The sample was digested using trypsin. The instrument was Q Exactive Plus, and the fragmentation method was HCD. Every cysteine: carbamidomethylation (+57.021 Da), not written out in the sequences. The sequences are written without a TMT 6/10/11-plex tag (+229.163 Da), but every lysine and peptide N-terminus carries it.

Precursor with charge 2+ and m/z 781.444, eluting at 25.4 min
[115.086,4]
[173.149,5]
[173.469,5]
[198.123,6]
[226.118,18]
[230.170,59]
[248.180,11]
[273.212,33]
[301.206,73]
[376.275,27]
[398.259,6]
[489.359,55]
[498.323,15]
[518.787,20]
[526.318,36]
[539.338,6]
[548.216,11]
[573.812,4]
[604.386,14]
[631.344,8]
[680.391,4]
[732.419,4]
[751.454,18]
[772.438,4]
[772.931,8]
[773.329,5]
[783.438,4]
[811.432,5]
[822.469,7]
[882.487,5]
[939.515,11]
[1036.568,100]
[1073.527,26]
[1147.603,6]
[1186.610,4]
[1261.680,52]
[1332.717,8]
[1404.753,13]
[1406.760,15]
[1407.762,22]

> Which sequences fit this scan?
APQPGMFDLK [0.99]

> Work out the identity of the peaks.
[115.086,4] unknown
[173.149,5] unknown
[173.469,5] unknown
[198.123,6] int. PQ-CO
[226.118,18] int. PQ
[230.170,59] tag ion
[248.180,11] unknown
[273.212,33] a1
[301.206,73] b1
[376.275,27] y1
[398.259,6] b2
[489.359,55] y2
[498.323,15] a3
[518.787,20] y7²⁺
[526.318,36] b3
[539.338,6] unknown
[548.216,11] int. PGMFD
[573.812,4] y8-H2O²⁺
[604.386,14] y3
[631.344,8] y9²⁺
[680.391,4] b5
[732.419,4] unknown
[751.454,18] y4
[772.438,4] p-H2O²⁺
[772.931,8] p-NH3²⁺
[773.329,5] unknown
[783.438,4] a6
[811.432,5] b6
[822.469,7] unknown
[882.487,5] y5
[939.515,11] y6
[1036.568,100] y7
[1073.527,26] b8
[1147.603,6] y8-NH3
[1186.610,4] b9
[1261.680,52] y9
[1332.717,8] unknown
[1404.753,13] unknown
[1406.760,15] unknown
[1407.762,22] unknown

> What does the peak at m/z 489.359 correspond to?
m/z: 489.359 | Ion: y2 | Description: the last 2 residues (LK), charge 1+

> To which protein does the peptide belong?
Putative fatty acid binding protein (CTHT_0038410, G0S8K5, Chaetomium thermophilum), residues 45 to 54.

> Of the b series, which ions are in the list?
b1, b2, b3, b5, b6, b8 and b9.